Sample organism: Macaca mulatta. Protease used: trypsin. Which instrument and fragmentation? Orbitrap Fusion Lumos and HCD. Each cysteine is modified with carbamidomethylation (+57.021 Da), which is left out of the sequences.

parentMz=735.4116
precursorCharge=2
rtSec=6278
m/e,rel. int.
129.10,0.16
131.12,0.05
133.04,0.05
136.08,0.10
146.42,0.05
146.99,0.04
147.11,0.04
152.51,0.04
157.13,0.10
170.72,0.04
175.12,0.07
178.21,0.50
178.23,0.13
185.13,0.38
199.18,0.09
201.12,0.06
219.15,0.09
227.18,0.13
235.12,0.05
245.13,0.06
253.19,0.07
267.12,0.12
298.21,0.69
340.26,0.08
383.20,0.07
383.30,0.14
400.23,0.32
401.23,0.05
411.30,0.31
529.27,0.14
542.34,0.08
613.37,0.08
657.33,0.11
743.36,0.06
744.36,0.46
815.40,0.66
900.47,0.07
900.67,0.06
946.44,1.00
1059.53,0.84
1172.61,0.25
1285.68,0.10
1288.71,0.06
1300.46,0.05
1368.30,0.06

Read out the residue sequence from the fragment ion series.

The precursor at m/z 735.4116, charge 2+, has a neutral mass of 1468.809 Da.

y series, C-terminal end first, starting from the mass of water plus a proton (19.018):
y1 175.12: +156.10 = R
y3 400.23: +225.11 = a gap that could be P + Q
y4 529.27: +129.04 = E
y5 657.33: +128.06 = Q
y6 744.36: +87.03 = S
y7 815.40: +71.04 = A
y8 946.44: +131.04 = M
y9 1059.53: +113.09 = L/I
y10 1172.61: +113.08 = L/I
From the final y ion to the full peptide (MH+): 297.21 = a gap (residues unknown)

b-ion series, N-terminus onward, starting at 1.007 (a proton):
b2 185.13: +184.12 = a gap that could be A + L/I
b3 298.21: +113.08 = L/I
b4 411.30: +113.09 = L/I

From these steps alone: (184.12 Da)LLLMASQE(225.11 Da)R. Mass does not tell L from I, so L stands for either.

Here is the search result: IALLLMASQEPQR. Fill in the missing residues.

- IA: calculated 184.121, observed 184.12
- PQ: calculated 225.111, observed 225.11
The whole peptide comes to 1468.807 Da, against 1468.809 measured.

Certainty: 0.99
What each peak is: 157.13 (a2), 175.12 (y1), 185.13 (b2), 199.18 (internal LL-28), 227.18 (internal LL), 245.13 (internal LM), 298.21 (b3), 340.26 (internal LLL), 383.20 (y3-17), 383.30 (a4), 400.23 (y3), 411.30 (b4), 529.27 (y4), 657.33 (y5), 744.36 (y6), 815.40 (y7), 946.44 (y8), 1059.53 (y9), 1172.61 (y10)